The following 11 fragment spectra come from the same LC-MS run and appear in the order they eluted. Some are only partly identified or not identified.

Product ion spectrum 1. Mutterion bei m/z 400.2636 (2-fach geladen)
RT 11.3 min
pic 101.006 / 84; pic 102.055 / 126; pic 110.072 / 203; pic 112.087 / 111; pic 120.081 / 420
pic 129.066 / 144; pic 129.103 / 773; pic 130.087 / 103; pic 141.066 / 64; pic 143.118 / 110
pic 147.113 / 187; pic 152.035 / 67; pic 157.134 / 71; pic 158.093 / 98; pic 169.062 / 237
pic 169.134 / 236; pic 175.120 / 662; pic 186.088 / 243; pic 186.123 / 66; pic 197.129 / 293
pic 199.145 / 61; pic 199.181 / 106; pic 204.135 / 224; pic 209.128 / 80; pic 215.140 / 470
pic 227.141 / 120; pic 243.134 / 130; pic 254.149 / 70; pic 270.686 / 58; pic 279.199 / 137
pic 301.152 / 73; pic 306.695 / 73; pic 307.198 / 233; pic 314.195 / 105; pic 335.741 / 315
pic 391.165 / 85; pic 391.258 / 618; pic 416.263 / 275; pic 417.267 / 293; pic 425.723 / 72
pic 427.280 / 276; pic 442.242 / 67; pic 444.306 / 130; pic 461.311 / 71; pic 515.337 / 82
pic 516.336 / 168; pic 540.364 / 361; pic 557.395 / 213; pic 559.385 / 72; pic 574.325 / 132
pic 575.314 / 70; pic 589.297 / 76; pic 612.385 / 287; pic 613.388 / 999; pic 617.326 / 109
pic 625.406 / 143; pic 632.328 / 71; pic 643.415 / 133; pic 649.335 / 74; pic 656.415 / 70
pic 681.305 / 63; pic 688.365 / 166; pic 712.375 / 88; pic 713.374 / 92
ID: no peptide assigned

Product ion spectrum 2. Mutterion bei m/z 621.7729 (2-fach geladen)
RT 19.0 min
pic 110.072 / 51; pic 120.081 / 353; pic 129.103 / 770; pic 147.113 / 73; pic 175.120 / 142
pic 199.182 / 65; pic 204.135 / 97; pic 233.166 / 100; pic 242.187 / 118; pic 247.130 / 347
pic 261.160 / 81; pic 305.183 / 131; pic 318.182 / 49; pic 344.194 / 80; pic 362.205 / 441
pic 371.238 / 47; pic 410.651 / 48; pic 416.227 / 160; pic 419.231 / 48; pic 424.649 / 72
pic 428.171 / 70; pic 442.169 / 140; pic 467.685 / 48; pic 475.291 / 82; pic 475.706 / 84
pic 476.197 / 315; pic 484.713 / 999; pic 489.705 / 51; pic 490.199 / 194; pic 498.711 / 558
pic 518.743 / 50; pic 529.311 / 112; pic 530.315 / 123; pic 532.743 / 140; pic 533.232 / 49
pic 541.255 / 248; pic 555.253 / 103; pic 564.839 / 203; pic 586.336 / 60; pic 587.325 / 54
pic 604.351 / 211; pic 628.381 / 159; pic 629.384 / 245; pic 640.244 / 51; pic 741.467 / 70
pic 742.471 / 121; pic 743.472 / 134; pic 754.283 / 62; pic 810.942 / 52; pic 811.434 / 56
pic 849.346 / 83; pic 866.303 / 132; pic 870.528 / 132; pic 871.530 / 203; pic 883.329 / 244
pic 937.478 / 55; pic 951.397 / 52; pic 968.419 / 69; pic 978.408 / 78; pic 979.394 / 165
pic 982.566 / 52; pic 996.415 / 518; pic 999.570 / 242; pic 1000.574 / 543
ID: unassigned

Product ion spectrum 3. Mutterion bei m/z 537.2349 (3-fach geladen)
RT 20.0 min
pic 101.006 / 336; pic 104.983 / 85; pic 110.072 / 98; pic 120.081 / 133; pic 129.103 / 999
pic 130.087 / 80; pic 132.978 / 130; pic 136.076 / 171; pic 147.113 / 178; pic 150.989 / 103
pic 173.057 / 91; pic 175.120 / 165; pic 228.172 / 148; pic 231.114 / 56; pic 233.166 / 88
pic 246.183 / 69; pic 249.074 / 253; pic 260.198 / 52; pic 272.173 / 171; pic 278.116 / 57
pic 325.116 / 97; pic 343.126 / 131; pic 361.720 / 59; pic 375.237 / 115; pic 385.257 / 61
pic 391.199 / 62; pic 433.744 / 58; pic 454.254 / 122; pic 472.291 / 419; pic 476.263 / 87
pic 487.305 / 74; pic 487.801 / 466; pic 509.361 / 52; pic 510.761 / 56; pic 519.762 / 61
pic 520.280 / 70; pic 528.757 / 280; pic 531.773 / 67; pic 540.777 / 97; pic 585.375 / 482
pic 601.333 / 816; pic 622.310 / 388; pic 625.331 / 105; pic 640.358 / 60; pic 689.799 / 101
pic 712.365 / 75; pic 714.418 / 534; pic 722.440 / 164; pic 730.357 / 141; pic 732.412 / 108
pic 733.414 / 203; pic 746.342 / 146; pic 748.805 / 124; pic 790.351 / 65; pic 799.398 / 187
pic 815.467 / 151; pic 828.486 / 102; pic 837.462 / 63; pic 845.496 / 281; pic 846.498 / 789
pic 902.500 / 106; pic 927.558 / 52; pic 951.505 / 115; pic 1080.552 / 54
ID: unidentified
Seems to contain ions of: GDSTLESLPR, 2+, precursor 537.78. Ions: b2 173.057, y1 175.120, y2 272.173, y3 385.257, y4 472.291, y5 601.333, y6 714.418, y7 815.467, y8 902.500

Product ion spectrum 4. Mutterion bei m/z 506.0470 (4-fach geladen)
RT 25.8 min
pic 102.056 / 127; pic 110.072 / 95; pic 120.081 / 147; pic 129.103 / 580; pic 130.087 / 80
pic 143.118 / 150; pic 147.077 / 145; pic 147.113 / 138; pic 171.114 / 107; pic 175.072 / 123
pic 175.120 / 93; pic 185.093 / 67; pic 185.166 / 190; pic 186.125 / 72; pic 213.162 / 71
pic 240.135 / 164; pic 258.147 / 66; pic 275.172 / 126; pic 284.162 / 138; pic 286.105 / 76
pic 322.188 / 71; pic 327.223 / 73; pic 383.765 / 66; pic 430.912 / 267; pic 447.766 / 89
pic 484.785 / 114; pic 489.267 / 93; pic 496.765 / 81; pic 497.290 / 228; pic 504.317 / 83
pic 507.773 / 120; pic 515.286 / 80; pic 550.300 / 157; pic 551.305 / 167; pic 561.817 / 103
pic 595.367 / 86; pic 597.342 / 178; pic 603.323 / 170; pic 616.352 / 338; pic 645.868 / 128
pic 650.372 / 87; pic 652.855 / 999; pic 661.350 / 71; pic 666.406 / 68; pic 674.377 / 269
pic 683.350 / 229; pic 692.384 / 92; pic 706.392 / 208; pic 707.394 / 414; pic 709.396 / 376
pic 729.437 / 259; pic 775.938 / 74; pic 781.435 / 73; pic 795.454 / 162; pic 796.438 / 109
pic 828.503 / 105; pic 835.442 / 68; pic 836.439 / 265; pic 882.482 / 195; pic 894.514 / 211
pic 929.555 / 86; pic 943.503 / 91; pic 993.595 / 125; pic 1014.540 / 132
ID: unidentified

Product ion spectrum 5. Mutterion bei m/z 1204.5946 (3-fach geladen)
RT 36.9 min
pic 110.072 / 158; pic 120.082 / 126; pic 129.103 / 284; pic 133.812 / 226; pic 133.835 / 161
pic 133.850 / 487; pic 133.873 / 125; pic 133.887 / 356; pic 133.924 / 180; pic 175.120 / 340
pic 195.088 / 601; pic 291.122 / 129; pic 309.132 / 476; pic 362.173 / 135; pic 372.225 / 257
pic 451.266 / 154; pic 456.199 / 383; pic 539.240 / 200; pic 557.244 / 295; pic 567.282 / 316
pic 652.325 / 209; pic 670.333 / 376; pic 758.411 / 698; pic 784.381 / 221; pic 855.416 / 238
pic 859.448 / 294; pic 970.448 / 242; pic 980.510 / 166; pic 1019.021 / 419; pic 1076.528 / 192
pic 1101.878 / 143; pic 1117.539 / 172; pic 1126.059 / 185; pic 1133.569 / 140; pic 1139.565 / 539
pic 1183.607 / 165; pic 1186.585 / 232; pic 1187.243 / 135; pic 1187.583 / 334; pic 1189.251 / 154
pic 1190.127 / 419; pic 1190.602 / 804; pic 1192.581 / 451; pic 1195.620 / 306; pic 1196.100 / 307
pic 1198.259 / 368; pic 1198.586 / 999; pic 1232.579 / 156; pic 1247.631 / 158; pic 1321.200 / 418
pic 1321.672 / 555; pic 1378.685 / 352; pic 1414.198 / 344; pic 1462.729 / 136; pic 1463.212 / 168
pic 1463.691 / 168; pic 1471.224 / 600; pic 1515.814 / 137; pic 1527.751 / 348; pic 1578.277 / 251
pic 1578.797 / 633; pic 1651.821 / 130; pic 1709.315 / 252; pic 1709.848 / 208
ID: no confident match

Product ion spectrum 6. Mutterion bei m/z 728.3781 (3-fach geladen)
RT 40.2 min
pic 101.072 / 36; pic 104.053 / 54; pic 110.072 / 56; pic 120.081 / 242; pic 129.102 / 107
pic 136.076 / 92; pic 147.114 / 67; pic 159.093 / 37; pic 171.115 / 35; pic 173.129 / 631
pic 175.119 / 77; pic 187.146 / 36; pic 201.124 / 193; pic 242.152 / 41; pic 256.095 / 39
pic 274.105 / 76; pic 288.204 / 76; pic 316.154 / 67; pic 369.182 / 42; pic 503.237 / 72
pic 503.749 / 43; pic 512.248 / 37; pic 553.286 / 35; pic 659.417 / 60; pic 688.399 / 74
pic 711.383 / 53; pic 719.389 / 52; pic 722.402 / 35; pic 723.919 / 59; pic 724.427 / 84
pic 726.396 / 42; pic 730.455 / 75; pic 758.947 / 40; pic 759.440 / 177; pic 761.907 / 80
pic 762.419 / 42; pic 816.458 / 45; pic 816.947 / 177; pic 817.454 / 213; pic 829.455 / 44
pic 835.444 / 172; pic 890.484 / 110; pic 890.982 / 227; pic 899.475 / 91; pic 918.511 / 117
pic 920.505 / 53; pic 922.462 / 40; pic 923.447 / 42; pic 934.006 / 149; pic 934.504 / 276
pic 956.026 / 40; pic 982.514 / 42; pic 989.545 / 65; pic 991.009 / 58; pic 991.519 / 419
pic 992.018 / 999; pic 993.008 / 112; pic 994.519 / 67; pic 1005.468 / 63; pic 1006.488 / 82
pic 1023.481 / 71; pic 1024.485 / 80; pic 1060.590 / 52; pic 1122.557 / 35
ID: none found

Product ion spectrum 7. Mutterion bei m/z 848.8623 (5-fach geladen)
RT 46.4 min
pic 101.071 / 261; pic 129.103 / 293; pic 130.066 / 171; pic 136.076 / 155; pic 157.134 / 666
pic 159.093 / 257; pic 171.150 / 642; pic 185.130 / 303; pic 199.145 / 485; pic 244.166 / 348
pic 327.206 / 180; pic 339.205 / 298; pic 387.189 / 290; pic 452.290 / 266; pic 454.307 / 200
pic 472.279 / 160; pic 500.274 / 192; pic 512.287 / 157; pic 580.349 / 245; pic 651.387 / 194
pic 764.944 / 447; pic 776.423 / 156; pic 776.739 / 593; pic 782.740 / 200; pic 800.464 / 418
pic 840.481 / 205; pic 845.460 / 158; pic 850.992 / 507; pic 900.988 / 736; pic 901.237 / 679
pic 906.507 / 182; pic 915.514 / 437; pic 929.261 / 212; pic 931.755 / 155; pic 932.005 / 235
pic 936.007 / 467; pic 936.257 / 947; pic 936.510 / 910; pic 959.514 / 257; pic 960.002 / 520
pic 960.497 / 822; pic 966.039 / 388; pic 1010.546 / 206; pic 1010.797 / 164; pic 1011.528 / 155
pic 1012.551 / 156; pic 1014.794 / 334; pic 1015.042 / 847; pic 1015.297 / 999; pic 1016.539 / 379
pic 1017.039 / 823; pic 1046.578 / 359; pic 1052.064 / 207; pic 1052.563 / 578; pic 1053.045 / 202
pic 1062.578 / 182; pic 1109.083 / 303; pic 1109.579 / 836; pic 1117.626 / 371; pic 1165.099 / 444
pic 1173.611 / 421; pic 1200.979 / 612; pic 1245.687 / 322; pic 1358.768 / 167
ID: no confident match

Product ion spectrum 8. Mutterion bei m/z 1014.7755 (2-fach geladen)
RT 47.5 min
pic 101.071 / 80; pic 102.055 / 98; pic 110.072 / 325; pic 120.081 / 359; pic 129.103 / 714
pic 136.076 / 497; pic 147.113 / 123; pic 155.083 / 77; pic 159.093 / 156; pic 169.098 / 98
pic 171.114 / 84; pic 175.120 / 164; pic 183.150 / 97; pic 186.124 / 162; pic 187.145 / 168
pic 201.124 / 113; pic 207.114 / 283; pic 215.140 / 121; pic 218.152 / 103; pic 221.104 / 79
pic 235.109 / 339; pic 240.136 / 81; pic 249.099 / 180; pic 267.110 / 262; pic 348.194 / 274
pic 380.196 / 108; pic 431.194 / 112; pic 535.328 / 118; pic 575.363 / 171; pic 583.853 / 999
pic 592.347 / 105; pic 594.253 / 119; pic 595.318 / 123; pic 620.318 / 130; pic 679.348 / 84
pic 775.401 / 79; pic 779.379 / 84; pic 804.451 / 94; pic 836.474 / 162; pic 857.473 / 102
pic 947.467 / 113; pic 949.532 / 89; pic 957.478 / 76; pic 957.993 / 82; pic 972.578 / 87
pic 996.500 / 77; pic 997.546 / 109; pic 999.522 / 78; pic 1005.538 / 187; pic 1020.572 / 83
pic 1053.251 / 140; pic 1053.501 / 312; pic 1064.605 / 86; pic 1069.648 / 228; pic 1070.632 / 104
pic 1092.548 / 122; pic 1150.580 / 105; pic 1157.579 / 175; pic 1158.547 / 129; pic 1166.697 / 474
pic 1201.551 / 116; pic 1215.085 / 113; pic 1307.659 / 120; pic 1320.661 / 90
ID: unidentified

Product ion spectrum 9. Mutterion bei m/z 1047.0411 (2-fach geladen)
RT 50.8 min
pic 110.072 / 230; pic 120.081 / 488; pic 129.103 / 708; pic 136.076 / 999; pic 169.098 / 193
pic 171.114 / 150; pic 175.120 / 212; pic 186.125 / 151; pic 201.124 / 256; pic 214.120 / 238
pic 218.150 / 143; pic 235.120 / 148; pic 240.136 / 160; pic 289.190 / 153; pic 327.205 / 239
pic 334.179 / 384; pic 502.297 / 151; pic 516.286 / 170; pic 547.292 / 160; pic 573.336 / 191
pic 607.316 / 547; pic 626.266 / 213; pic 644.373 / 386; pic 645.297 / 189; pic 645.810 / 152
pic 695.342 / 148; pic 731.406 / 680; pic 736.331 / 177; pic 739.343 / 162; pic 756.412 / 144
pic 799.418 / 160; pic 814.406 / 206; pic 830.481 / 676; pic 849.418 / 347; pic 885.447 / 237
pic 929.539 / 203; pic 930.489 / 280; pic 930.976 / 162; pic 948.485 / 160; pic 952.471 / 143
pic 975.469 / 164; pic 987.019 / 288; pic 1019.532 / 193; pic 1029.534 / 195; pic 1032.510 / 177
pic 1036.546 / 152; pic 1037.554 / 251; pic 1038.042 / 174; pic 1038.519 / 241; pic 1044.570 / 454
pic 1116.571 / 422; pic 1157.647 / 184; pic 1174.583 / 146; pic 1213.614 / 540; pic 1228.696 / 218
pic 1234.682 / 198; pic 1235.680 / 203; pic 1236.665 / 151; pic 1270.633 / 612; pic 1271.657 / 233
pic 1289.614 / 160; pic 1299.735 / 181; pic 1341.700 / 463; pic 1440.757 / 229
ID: unidentified

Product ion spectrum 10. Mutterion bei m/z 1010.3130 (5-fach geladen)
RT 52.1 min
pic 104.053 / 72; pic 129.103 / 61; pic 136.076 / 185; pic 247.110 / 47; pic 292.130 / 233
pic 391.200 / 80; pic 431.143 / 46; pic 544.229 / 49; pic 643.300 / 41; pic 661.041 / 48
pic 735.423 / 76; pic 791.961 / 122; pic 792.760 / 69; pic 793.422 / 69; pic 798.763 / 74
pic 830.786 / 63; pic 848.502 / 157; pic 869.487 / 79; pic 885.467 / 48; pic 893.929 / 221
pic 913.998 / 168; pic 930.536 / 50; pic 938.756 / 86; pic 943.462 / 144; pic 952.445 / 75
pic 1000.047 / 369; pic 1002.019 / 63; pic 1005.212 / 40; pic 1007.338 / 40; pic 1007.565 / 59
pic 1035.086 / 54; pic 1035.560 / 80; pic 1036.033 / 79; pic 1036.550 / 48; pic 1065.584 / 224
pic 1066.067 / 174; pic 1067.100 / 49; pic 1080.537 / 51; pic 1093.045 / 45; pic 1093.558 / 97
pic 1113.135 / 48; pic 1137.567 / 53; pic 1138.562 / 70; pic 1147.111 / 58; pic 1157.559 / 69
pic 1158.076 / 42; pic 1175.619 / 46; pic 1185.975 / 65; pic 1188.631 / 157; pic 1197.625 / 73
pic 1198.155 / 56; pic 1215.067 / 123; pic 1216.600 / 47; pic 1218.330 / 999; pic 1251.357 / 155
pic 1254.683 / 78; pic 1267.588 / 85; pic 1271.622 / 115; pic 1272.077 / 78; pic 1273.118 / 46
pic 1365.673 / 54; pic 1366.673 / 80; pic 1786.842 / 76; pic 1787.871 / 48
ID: no peptide assigned

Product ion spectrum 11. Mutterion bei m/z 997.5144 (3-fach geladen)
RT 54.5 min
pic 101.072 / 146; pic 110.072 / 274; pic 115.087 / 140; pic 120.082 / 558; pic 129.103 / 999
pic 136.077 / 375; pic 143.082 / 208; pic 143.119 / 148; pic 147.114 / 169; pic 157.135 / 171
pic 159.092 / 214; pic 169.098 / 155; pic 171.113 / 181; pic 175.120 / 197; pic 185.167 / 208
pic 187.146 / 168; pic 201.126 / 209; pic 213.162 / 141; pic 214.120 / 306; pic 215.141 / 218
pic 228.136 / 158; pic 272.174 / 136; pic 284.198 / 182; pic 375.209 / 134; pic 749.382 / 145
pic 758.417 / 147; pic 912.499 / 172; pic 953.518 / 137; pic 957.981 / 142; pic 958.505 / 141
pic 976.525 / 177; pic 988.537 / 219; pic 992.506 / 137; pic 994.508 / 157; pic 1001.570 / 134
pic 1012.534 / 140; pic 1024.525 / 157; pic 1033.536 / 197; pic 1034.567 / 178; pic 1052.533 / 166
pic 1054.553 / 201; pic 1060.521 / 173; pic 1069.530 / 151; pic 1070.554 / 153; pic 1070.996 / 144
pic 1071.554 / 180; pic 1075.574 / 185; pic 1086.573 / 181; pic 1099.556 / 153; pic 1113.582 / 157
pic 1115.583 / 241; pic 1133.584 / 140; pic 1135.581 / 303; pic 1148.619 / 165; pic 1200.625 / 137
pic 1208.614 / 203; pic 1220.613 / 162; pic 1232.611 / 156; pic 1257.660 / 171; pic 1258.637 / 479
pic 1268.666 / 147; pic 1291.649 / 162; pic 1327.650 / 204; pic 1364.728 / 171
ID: no reliable match

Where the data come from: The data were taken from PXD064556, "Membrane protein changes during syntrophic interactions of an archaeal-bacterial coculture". Species listed for the study: Nitratidesulfovibrio vulgaris str. Hildenborough and Methanococcus maripaludis S2. Recorded for this sample: material: whole cells; medium: CCMA medium, anaerobic, 37 °C; time: stationary phase. Protease for the digest: trypsin. Mass spectrometer Orbitrap Exploris 480, fragmentation HCD.